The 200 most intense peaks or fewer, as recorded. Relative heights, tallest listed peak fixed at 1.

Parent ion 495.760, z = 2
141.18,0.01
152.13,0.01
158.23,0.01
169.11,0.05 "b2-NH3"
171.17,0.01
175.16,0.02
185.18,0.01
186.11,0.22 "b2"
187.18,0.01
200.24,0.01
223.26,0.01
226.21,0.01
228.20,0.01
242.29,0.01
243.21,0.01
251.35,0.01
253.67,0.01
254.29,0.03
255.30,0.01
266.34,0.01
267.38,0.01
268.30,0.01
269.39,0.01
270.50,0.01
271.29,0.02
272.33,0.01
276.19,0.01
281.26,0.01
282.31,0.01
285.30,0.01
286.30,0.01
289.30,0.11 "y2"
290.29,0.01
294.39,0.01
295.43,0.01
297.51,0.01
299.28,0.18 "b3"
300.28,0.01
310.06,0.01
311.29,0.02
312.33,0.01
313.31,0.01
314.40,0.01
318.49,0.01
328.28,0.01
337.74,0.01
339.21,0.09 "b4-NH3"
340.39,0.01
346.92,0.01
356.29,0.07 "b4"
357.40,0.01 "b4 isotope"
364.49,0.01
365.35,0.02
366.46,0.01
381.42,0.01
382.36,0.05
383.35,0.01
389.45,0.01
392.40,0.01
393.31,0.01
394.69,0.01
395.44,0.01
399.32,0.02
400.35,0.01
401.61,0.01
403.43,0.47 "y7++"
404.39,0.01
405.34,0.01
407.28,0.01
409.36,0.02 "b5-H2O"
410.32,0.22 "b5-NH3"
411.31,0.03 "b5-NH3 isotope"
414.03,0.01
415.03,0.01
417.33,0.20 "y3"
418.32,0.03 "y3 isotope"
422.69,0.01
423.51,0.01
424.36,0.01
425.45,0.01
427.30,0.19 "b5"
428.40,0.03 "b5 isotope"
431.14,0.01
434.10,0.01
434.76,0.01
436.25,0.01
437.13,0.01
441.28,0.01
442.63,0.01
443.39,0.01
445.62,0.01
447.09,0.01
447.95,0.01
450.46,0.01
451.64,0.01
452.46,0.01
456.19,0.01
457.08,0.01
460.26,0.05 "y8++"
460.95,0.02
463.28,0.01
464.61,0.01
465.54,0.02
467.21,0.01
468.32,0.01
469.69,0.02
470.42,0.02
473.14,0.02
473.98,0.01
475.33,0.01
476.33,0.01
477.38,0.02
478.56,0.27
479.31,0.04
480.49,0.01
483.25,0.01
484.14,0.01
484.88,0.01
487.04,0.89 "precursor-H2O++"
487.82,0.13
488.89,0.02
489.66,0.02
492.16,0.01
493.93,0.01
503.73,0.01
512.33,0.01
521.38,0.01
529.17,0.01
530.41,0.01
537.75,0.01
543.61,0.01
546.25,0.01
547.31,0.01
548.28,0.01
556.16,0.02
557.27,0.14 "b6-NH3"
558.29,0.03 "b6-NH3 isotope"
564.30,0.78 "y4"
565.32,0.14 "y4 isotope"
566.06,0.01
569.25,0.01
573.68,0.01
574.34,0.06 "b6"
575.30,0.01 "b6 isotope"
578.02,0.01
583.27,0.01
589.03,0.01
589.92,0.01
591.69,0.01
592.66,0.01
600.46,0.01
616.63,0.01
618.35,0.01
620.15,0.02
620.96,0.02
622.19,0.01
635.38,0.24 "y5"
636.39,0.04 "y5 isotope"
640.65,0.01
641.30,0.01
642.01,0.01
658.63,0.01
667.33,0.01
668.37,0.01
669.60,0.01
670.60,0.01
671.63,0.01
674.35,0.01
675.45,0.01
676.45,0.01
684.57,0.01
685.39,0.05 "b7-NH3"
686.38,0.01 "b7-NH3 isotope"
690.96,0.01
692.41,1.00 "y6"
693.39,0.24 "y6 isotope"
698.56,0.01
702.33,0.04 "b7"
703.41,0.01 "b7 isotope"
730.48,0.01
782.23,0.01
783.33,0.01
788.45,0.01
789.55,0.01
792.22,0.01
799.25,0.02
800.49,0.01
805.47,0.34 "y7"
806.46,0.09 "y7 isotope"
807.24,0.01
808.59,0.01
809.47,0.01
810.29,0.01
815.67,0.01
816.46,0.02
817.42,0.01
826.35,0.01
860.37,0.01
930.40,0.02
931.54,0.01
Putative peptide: ANLGAFQNR (prob. 0.99)
Modified residues: none
Calculated mass: 989.5043 Da
Intensity explained: 80%
Bonds covered: 7 of 8
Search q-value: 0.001
From protein: Flagellar filament 41 kDa core protein (fla, P11089)
Observed mass: 989.505 Da
Residues the ladder does not order: N8-R9

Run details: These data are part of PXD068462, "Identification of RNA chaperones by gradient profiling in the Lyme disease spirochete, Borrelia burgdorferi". Species of origin: Borreliella burgdorferi. The sample: run type: fraction series; strain: B31-5A4; material: cell lysate; medium: BSK-II medium; extract: glycerol gradient 10-40% fraction; fraction: fraction 1. Digestion was done with trypsin. The spectra come from LTQ Orbitrap Velos, and fragmentation was by CID. Fragment m/z values are accurate only to about 0.5.